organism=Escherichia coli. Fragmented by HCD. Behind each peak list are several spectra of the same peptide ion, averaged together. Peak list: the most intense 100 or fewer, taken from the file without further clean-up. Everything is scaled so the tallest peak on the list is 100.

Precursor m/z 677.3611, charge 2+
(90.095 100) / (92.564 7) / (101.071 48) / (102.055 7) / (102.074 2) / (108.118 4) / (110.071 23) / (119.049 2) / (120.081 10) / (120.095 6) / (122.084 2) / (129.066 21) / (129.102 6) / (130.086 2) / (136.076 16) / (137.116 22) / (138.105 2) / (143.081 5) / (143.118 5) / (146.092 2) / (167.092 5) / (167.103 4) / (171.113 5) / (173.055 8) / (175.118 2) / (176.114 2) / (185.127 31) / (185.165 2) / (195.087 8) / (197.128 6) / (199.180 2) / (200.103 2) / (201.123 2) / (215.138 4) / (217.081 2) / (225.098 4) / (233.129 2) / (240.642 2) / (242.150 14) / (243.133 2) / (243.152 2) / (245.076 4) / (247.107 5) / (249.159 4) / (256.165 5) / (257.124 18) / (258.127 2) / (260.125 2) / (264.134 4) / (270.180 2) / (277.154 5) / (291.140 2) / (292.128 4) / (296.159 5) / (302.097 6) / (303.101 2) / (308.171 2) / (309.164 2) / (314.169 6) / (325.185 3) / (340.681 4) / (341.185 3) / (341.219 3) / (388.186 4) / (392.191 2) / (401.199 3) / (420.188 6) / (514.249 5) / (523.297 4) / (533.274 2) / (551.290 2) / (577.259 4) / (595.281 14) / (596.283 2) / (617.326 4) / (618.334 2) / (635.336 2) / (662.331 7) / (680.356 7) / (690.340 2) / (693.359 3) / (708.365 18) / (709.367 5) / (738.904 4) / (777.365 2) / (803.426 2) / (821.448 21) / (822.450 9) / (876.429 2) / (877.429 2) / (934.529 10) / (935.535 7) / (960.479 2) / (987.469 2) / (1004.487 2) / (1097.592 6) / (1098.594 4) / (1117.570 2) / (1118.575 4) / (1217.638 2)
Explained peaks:
| m/z | ion |
|---|---|
| 185.127 | y1 |
| 314.169 | y2 |
| 401.199 | y3 |
| 595.281 | y5 |
| 708.365 | y6 |
| 821.448 | y7 |
| 934.529 | y8 |
| 1097.592 | y9 |
| 129.066 | b2 |
| 257.124 | b3 |
| 420.188 | b4 |
| 533.274 | b5 |
| 296.159 | y2-H2O |
| 101.071 | a2 |
| 392.191 | a4 |
| 308.171 | internal IGH |
| 102.055 | Imm-E |
| 110.071 | Imm-H |
| 136.076 | Imm-Y |
| 102.074 | a2 isotope |
| 258.127 | b3 isotope |
| 596.283 | y5 isotope |
| 709.367 | y6 isotope |
| 822.450 | y7 isotope |
| 935.535 | y8 isotope |
| 1098.594 | y9 isotope |
Proposed peptide: GAQYIIIGHSER(+10)
Assignment confidence: secure
Share of listed intensity explained: 43%
Organism: Escherichia coli